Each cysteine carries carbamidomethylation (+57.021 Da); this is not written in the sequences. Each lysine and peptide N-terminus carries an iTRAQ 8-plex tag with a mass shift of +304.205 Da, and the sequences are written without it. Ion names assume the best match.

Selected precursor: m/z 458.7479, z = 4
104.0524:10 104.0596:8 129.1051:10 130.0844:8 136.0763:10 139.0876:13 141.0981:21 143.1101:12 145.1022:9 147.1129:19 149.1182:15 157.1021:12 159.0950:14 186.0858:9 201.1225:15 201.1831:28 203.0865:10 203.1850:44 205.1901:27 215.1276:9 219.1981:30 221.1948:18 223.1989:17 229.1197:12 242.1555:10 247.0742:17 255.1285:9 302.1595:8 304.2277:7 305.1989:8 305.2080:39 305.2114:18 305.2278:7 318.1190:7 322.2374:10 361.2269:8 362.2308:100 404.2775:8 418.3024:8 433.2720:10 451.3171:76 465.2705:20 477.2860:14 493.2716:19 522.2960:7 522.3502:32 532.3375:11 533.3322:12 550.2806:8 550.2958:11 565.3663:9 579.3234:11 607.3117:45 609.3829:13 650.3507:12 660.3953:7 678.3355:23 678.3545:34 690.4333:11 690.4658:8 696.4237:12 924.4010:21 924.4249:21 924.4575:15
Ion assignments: y1 451.3171, y2 522.3502, y3 609.3829, y3(2+) 305.1989, y4 696.4237, b1 362.2308, b2 493.2716, b3 550.2958, b4 607.3117, b5 678.3545, b7 924.4249, a2 465.2705, a3 522.2960, a4 579.3234, int(GGA) 186.0858, imm(M) 104.0524, whole tag 305.2114
Best candidate: GMGGAMDLVSSAK - 99%
Molecular formula: C63[13C]14H134N20[15N]2O24S2
Intensity explained: 41%
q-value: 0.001
Observed mass: 1830.962 Da

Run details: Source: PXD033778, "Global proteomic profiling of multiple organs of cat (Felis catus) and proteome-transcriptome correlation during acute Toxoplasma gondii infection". Organism(s): Felis catus. Tissue lysed in urea/thiourea, trypsin digestion, 8-plex iTRAQ labelling, SCX into 20 fractions, nanoLC on C18, TripleTOF 5600 data-dependent acquisition. The sample: time: 7 days post-infection. Digested with trypsin. Instrument = TripleTOF 5600.